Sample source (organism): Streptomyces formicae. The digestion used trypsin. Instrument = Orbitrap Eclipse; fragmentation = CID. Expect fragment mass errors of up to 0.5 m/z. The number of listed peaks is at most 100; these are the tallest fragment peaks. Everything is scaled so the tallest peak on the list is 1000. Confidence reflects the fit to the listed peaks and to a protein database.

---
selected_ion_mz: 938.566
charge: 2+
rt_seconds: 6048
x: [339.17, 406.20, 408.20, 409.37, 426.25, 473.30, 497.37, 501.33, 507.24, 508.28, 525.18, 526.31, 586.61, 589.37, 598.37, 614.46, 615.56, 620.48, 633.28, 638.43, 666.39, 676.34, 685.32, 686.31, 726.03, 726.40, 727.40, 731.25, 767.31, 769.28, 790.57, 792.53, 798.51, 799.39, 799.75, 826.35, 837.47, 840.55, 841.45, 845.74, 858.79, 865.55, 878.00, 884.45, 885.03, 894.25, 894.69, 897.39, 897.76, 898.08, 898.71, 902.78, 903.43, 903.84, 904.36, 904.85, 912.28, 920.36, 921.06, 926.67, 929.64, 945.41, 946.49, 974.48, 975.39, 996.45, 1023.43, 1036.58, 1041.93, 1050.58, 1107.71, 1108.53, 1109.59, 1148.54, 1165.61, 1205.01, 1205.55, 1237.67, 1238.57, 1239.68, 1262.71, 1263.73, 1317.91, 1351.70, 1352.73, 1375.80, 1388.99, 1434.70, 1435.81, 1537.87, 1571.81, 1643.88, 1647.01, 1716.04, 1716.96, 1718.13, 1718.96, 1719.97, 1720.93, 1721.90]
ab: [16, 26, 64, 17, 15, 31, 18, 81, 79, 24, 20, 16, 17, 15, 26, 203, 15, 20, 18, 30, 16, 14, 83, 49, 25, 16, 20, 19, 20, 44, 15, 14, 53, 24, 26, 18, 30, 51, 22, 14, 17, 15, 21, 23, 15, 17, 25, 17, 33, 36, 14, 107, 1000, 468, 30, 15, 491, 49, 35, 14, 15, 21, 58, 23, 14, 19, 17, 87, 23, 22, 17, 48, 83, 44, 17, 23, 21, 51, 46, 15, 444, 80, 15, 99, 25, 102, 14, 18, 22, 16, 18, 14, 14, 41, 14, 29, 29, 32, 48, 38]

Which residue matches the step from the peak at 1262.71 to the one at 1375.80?
The peaks are 113.09 apart, matching leucine or isoleucine (L/I) with residue mass 113.08.

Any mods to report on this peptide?
Yes, namely a TMTpro tag on the N-terminus.

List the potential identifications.
[+304.2071]-PVLPEPLGPLAELAR
Confidence in the match: probable

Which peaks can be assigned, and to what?
m/z 1036.58: y10
m/z 1262.71: y12 +PE
m/z 1375.80: y13 +L
m/z 501.33: b2 +[+304.2071]-PV
m/z 614.46: b3 +L
m/z 840.55: b5 +PE
m/z 1050.58: b7 +PL
m/z 1107.71: b8 +G
m/z 1148.54: y11-NH3
m/z 473.30: a2
m/z 615.56: b3 isotope
m/z 841.45: b5 isotope
m/z 1263.73: y12 isotope

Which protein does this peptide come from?
glycogen phosphorylase (KY5_5584, A0A291QG66), residues 11 to 25.

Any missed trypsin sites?
It has none.

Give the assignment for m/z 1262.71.
The peak at m/z 1262.71 comes from y12, that is, the last 12 residues (PEPLGPLAELAR), charge 1+.